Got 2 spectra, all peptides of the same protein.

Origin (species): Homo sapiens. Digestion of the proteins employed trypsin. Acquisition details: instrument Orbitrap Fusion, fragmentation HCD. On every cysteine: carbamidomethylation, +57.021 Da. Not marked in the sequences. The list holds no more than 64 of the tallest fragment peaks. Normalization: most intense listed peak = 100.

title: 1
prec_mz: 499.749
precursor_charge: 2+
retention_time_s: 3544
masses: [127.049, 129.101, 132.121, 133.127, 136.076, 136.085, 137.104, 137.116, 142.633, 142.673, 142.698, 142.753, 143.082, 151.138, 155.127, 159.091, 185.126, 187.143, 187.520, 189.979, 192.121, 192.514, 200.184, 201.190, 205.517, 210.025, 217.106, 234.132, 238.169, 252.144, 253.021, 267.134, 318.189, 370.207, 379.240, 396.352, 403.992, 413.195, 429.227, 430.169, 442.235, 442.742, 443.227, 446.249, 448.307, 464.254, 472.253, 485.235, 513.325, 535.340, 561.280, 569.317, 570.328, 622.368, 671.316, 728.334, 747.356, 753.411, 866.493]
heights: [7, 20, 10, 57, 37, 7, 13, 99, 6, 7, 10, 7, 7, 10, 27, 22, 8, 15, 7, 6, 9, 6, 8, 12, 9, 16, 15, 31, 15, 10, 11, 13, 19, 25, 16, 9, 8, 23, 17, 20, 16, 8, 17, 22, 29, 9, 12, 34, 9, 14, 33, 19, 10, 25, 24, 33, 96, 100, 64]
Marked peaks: 155.127 [y1 +K(+8)], 318.189 [y2 +Y], 446.249 [y3 +Q], 561.280 [y4 +D], 747.356 [y5 +W], 442.235 [y6^2 +K(+8)], 252.144 [b2 +DK(+8)], 137.116 [y1-H2O], 429.227 [y3-NH3], 234.132 [b2-H2O], 430.169 [internal WDQ], 136.076 [Y immonium], 159.091 [W immonium]
Putative peptide: DK(+8)WDQYK(+8) (99%)

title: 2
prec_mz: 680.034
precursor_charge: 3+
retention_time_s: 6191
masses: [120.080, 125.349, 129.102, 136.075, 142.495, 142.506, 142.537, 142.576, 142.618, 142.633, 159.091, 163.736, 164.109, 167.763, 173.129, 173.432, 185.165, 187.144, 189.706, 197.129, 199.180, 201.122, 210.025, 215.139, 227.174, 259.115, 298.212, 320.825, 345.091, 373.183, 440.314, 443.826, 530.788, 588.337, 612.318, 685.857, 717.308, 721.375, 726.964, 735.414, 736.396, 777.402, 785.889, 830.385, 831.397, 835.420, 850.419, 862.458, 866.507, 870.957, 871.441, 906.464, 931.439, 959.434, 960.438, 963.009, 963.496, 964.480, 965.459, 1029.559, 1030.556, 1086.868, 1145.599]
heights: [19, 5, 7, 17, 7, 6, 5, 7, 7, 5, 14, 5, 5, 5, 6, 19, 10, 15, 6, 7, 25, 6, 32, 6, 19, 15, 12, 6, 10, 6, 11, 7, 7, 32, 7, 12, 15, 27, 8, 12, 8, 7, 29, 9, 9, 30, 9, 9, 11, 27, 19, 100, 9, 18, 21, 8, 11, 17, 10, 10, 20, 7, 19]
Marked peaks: 440.314 [y3 +R(+6)PR(+6)], 530.788 [y9^2], 612.318 [y10^2 +Y], 685.857 [y11^2 +F], 721.375 [y12^2 +A], 785.889 [y13^2 +E], 835.420 [y14^2 +V], 870.957 [y15^2 +A], 906.464 [y16^2 +A], 963.009 [y17^2 +L], 227.174 [b2 +LL], 298.212 [b3 +A], 164.109 [y1-NH3], 199.180 [a2], 120.080 [F immonium], 136.075 [Y immonium]
Putative peptide: LLAAVEAFYSPPSHDR(+6)PR(+6) (99%)

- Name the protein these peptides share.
  Calcium homeostasis endoplasmic reticulum protein (CHERP, Q8IWX8).

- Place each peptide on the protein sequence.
  LLAAVEAFYSPPSHDRPR (686-703), DKWDQYK (878-884).

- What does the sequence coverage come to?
  The peptides cover 25 of the 916 residues, i.e. 3%.